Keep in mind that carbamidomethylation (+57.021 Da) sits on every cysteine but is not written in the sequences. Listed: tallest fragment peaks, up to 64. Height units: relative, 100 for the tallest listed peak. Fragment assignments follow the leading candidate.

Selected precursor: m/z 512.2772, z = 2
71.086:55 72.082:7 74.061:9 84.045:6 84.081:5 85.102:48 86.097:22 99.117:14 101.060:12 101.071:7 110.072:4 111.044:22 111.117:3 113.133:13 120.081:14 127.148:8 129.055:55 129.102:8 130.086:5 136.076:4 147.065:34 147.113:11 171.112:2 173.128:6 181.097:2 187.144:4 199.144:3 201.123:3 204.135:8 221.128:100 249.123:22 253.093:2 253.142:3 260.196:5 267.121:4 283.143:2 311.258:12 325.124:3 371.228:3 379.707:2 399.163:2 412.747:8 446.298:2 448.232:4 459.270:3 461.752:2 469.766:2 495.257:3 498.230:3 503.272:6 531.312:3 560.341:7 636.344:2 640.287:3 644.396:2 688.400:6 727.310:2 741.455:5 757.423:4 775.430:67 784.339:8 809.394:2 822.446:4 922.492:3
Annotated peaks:
147.113	y1
260.196	y2
446.298	y4
560.341	y5
688.400	y6
775.430	y7
922.492	y8
461.752	y8++
249.123	b2
129.102	y1-H2O
130.086	y1-NH3
757.423	y7-H2O
379.707	y7-NH3++
74.061	a1
221.128	a2
503.272	p-H2O++
72.082	Imm-V
84.045	Imm-Q-NH3
84.081	Imm-K-NH3
86.097	Imm-L/I
101.071	Imm-Q
120.081	Imm-F
Peptide call: TFSQNSVLK
Confidence in the match: 99%
Modifications: none | Precursor error: +0.2 ppm | Backbone bonds with an ion: 7 of 8 | Organism: Homo sapiens | Measured neutral mass: 1022.540 Da | Order not fixed by the main ion series: S6-V7

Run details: Sample: Homo sapiens. The sample: strain: U2OS; extract: His10-SUMO-2 conjugate purification (denaturing). Proteins were proteolysed with trypsin. Fragmentation mode: HCD.